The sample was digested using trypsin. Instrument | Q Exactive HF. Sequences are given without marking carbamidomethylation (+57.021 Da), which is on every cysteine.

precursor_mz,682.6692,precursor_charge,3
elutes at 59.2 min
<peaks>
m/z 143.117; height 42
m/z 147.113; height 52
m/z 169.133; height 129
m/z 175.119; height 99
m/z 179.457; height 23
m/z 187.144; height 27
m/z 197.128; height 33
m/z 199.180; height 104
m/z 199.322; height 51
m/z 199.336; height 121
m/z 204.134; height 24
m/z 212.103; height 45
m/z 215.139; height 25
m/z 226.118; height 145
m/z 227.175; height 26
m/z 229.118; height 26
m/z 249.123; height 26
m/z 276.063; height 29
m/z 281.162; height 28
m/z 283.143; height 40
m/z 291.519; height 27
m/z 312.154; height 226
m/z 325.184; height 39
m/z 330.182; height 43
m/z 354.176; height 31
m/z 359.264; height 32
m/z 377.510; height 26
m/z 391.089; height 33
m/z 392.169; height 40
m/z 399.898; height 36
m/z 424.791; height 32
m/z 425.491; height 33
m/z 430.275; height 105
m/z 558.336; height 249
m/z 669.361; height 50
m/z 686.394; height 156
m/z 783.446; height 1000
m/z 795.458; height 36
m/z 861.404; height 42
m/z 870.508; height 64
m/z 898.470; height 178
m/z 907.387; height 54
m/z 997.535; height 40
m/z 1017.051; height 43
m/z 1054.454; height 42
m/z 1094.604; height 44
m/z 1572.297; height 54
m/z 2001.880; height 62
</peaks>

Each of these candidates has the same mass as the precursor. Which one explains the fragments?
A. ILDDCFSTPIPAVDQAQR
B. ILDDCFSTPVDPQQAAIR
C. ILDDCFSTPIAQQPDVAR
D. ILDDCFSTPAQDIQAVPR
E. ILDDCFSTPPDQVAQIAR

Answer: B, ILDDCFSTPVDPQQAAIR.

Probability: 99%
Explained peaks:
| m/z | ion |
|---|---|
| 169.13 | int PV-CO |
| 175.12 | y(1) |
| 197.13 | int PV |
| 199.18 | a(2) |
| 226.12 | int PQ |
| 227.18 | b(2) |
| 229.12 | int LD |
| 276.06 | int DC |
| 312.15 | int PVD |
| 354.18 | int PQQ |
| 391.09 | int DDC |
| 430.28 | y(4) |
| 558.34 | y(5) |
| 669.36 | y(6)-NH3 |
| 686.39 | y(6) |
| 783.45 | y(7) |
| 898.47 | y(8) |
| 997.54 | y(9) |
| 1094.60 | y(10) |